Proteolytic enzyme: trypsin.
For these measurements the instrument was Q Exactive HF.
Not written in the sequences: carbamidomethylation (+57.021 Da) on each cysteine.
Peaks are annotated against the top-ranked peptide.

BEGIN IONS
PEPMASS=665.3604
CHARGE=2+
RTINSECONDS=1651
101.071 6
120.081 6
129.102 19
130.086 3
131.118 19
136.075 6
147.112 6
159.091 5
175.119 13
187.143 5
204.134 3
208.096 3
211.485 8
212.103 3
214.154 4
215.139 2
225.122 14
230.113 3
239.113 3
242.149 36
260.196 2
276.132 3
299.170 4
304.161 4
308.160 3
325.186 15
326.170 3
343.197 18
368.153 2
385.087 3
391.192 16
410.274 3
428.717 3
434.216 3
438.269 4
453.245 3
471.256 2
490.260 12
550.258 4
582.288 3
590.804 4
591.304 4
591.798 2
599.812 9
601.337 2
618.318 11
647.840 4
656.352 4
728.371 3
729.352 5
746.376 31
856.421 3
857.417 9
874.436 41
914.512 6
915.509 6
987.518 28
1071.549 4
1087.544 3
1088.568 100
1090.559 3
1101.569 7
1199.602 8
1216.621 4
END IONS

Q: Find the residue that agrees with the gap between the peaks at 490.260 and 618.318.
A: That is a gap of 128.058, so it matches glutamine (Q) (residue mass 128.059).

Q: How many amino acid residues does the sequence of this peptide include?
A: Length: 11 residues.

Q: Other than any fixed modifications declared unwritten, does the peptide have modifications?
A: No.

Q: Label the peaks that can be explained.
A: y(1) = 175.119 | y(2) = 304.161 | y(3) = 391.192 | y(4) = 490.260 | y(5) = 618.318 | y(6) = 746.376 | y(7) = 874.436 | y(8) = 987.518 | y(9) = 1088.568 | y(10) = 1216.621 | b(2) = 242.149 | b(3) = 343.197 | y(6)-H2O = 728.371 | y(6)-NH3 = 729.352 | y(7)-H2O = 856.421 | y(7)-NH3 = 857.417 | y(7)-H2O++ = 428.717 | y(9)-NH3 = 1071.549 | y(10)-NH3 = 1199.602 | y(10)-H2O++ = 599.812 | b(2)-NH3 = 225.122 | b(3)-H2O = 325.186 | b(3)-NH3 = 326.170 | b(4)-H2O = 438.269 | a(2) = 214.154 | precursor-H2O++ = 656.352 | TL-CO internal = 187.143 | QT-H2O internal = 212.103 | TL internal = 215.139 | QT internal = 230.113 | QTLQ internal = 471.256 | immonium Q = 101.071

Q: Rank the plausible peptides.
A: IQTLQQQVSER, very strong, 99%

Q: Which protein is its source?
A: GRIP and coiled-coil domain-containing protein 2-like (LOC116301995, A0A6P8IJG5, Actinia tenebrosa), residues 2501 to 2511.

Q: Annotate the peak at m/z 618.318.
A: Identity of m/z 618.318: y(5) - the last 5 residues (QVSER), charge 1+.